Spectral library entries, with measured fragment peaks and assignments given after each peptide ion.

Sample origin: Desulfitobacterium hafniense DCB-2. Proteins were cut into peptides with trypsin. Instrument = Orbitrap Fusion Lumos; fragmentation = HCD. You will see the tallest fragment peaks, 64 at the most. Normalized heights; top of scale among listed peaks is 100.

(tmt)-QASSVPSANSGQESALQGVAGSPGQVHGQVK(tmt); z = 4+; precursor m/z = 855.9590
105.412 5; 106.593 5; 107.637 4; 110.150 4; 112.892 5;
113.068 5; 113.127 4; 123.200 5; 124.409 5; 125.908 5;
131.293 6; 165.598 6; 167.082 7 (int(PS-H2O)); 178.251 72; 178.257 18;
185.093 8 (int(PS)); 186.088 12 (int(AN)); 188.514 6; 189.125 6; 197.483 6;
202.084 7 (int(NS)); 230.172 19 (whole tag); 242.151 10 (int(LQ)); 283.142 24 (int(PGQ)); 285.157 9 (int(QGV));
322.304 7; 358.231 12 (b1+); 370.175 16 (int(PSAN)); 376.279 18 (y1+); 399.248 11 (y5++);
427.675 8; 429.269 13 (b2+); 455.519 7; 463.598 8; 475.348 9 (y2+);
516.302 13 (b3+); 563.557 8; 575.129 8; 585.325 12 (b4-H2O+); 589.852 19 (y9++);
590.351 26 (y9++ M+1); 603.334 51 (b4+); 603.407 11 (y3+); 610.391 8; 660.429 47 (y4+);
670.878 7; 674.408 23 (a5+); 684.392 22 (b5-H2O+); 697.398 14 (y12++); 702.403 100 (b5+);
730.403 7; 797.488 40 (y5+); 886.485 12 (b7+); 896.555 11 (y6+); 957.523 13 (b8+);
965.994 8; 1071.568 9 (b9+); 1178.692 26 (y9+); 1322.743 9 (y11+)
Probability correct: 99%

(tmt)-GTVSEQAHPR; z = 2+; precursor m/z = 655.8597
110.072 71 (imm. H); 112.088 6 (imm. R-NH3); 115.087 6; 116.071 6; 140.083 9;
158.093 7 (y1-NH3+); 173.130 6; 175.120 22 (y1+); 178.252 44; 181.109 6;
186.154 9; 212.141 17; 230.171 25 (whole tag); 235.120 7 (int(HP)); 254.163 5 (y2-H2O+);
255.147 51 (y2-NH3+); 259.198 8 (a1+); 272.173 70 (y2+); 287.193 13 (b1+); 331.189 8;
337.164 7 (int(QAH)); 343.191 6; 352.197 5; 360.247 13 (a2+); 388.242 31 (b2+);
392.206 9 (y3-NH3+); 409.233 13 (y3+); 459.316 15 (a3+); 480.271 12 (y4+); 487.310 30 (b3+);
506.278 10; 520.275 12 (b8++); 556.335 6 (b4-H2O+); 574.343 23 (b4+); 608.330 32 (y5+);
625.842 6; 633.844 10; 646.853 11 (p-H2O++); 647.346 19 (p-NH3++); 675.393 12 (a5+);
685.373 10 (b5-H2O+); 703.386 43 (b5+); 720.414 12; 803.450 21 (a6+); 824.404 20 (y7+);
831.446 83 (b6+); 848.478 5; 855.422 6; 874.490 18 (a7+); 882.419 8;
885.422 8; 902.483 100 (b7+); 923.474 14 (y8+); 1011.547 14 (a8+); 1024.521 14 (y9+);
1039.541 31 (b8+); 1081.544 31; 1135.561 8; 1136.557 11; 1138.566 12;
1152.581 55; 1153.582 97; 1155.590 73; 1156.589 83
Probability correct: 99%

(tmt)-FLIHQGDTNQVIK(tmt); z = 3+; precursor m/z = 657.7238
101.071 7 (imm. Q); 110.072 49 (imm. H); 155.094 4; 178.252 7; 183.114 3;
186.088 2 (int(QG)); 216.099 3 (int(TN)); 226.083 2; 230.171 35 (whole tag); 243.110 5 (int(NQ));
249.100 3; 266.126 9 (int(HQ)); 283.105 3; 284.089 5; 301.116 3 (int(QGD));
348.744 3; 349.246 9 (a1+); 370.739 14 (b4++); 376.278 60 (y1+); 377.241 30 (b1+);
379.252 15; 385.138 2; 386.263 2; 389.247 3; 420.771 3;
434.769 16 (b5++); 438.176 5 (int(HQGD)); 462.331 10 (a2+); 463.280 8 (b6++); 481.170 3;
489.363 76 (y2+); 490.326 76 (b2+); 499.348 4; 507.353 2; 512.280 6 (b7-NH3++);
516.208 3; 520.793 23 (b7++); 549.308 2; 562.312 9 (b8-H2O++); 571.317 3 (b8++);
575.416 11 (a3+); 588.432 34 (y3+); 598.416 4; 603.410 100 (b3+); 619.334 5 (b9-H2O++);
619.831 7 (b9-NH3++); 628.339 13 (b9++); 636.852 5; 637.353 7; 683.857 4 (b10-NH3++);
684.358 5 (b10-NH3++ M+1); 692.369 9 (b10++); 699.465 10 (y4-NH3+); 712.475 11 (a4+); 716.491 9 (y4+);
740.470 34 (b4+); 813.509 3 (y5-NH3+); 830.534 8 (y5+); 868.529 6 (b5+); 931.582 6 (y6+);
1040.578 5 (b7+); 1046.611 3 (y7+); 1086.607 4 (y8-NH3+); 1103.632 8 (y8+)
Probability correct: 99%

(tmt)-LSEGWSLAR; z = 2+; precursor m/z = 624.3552
110.072 12; 112.088 6 (imm. R-NH3); 113.060 7; 114.067 7; 116.071 11;
133.087 9; 136.077 8; 156.078 14; 158.093 18 (y1-NH3+); 159.093 29 (imm. W);
173.129 10 (int(SL-CO)); 175.114 5; 175.120 76 (y1+); 176.161 6; 178.250 26;
178.257 6; 185.129 6 (int(LA)); 188.161 7; 201.124 8 (int(SL)); 213.099 9;
229.131 18 (y2-NH3+); 230.171 100 (whole tag); 246.158 8 (y2+); 251.152 5; 274.105 7 (int(SEG));
315.261 26 (a1+); 317.204 10; 342.143 7; 342.215 5 (y3-NH3+); 343.256 34 (b1+);
401.722 6; 402.294 10 (a2+); 430.289 36 (b2+); 446.275 11 (y4+); 460.185 6 (int(SEGW));
479.202 7; 501.327 58; 531.338 8 (a3+); 559.333 19 (b3+); 586.415 8;
614.411 41; 615.350 9 (p-H2O++); 616.354 42 (b4+); 689.376 40 (y6+); 713.482 9;
742.397 16; 760.408 20; 774.440 26 (a5+); 802.434 36 (b5+); 818.418 8 (y7+);
861.471 12 (a6+); 871.456 30 (b6-H2O+); 889.467 71 (b6+); 905.452 58 (y8+); 974.558 9 (a7+);
984.539 12 (b7-H2O+); 1002.551 15 (b7+); 1018.536 26; 1072.553 18; 1073.579 11;
1075.561 8; 1089.574 70; 1090.574 95; 1092.583 50
Probability correct: 99%

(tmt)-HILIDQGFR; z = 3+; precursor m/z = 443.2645
101.072 1 (imm. Q); 110.072 13 (imm. H); 115.087 2; 120.082 7 (imm. F); 133.062 2;
158.094 8 (y1-NH3+); 168.078 2; 170.122 5; 173.151 4; 175.120 13 (y1+);
175.157 2; 176.161 5; 177.103 4 (int(GF-CO)); 178.254 3; 184.119 4 (b1++);
190.099 2; 199.182 5; 200.141 2; 205.099 2 (int(GF)); 226.664 8;
230.172 40 (whole tag); 240.662 8 (b2++); 244.095 4 (int(DQ)); 283.207 3; 284.090 2;
297.684 7; 298.186 11; 301.116 5 (int(DQG)); 305.163 5 (y2-NH3+); 315.262 4;
322.190 2 (y2+); 329.241 2; 331.715 2; 332.217 5; 339.237 15 (a1+);
343.257 11; 344.216 4; 362.185 6 (y3-NH3+); 366.229 2; 367.232 100 (b1+);
376.279 12; 379.211 10 (y3+); 415.290 3; 429.228 1; 452.322 11 (a2+);
472.233 2; 479.333 2; 480.317 67 (b2+); 489.260 5 (y4-H2O+); 489.363 8;
490.244 13 (y4-NH3+); 490.367 9; 507.271 38 (y4+); 565.406 2 (a3+); 593.401 16 (b3+);
594.360 3; 595.362 4; 601.399 3; 605.272 3 (y5-NH3+); 618.407 3;
619.409 5; 622.298 27 (y5+); 735.382 16 (y6+); 848.467 4 (y7+)
Probability correct: 99%

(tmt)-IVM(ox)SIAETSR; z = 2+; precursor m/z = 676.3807
158.093 6 (y1-NH3+); 173.150 6; 175.120 15 (y1+); 175.157 3; 176.160 5;
178.252 9; 186.154 6; 188.160 8; 201.088 3; 230.171 100 (whole tag);
230.178 5; 245.126 7 (y2-NH3+); 262.152 6 (y2+); 315.261 29 (a1+); 330.236 10;
343.256 28 (b1+); 346.174 5 (y3-NH3+); 358.231 27; 363.201 11 (y3+); 376.278 8;
414.330 25 (a2+); 429.305 3; 430.309 4; 433.300 3; 442.253 5;
442.326 10 (b2+); 457.300 8; 458.303 15; 525.363 5 (b3-CH4SO+); 544.332 3;
545.336 7; 555.338 4; 562.343 3; 563.346 9; 594.385 3;
612.395 11 (b4-CH4SO+); 635.375 5; 644.381 58 (p-CH4SO++); 654.405 3; 658.420 3;
659.404 4; 668.868 4; 697.485 3; 698.414 3; 725.480 7 (b5-CH4SO+);
763.398 8 (y7+); 771.367 5; 789.378 3; 793.403 3; 796.518 9 (b6-CH4SO+);
846.436 13 (y8-CH4SO+); 864.439 4; 902.463 4; 925.560 6 (b7-CH4SO+); 945.505 22 (y9-CH4SO+);
1058.590 7; 1112.609 3; 1129.627 17; 1130.628 21; 1133.635 15;
1193.688 3; 1194.674 7; 1196.684 5; 1197.684 5
Probability correct: 99%